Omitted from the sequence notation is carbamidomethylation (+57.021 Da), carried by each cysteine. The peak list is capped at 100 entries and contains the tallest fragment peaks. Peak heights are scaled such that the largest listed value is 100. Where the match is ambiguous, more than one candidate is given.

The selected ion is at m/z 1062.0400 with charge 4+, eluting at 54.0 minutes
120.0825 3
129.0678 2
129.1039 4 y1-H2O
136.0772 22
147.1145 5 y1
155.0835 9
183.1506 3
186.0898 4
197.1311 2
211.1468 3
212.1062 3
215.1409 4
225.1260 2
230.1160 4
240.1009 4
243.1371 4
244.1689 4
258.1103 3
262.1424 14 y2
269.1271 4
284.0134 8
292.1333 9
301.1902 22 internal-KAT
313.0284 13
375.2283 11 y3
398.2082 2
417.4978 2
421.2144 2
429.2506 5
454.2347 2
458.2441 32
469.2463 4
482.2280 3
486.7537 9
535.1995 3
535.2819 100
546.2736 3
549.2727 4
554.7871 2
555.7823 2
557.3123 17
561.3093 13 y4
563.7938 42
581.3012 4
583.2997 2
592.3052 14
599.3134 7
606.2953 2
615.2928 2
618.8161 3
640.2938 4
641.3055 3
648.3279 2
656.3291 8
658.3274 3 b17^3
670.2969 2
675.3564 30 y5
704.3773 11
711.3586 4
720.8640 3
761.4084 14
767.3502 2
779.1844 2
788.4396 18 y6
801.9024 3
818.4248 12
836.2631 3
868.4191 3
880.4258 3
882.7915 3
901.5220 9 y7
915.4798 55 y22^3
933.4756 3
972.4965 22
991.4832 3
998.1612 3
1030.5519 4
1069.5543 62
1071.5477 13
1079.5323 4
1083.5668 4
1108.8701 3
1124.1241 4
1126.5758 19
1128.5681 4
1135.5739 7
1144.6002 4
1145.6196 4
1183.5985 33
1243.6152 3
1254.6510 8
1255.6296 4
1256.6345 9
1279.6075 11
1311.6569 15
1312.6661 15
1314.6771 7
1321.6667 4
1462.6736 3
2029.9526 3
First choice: [Carbamyl]-MKATVEDEKLQGKINDEDKQKILDKCNEIINWLDK (prob. 0.85) or none of these (prob. 0.15)
Formula: C182H302N50O62S2 | Theoretical neutral mass: 4244.1457 Da | Measured neutral mass: 4244.131 Da | Order not shown by the fragments: M1-K13, I14-E17, D18-E28

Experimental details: Organism of origin: Homo sapiens. Fragmentation: HCD.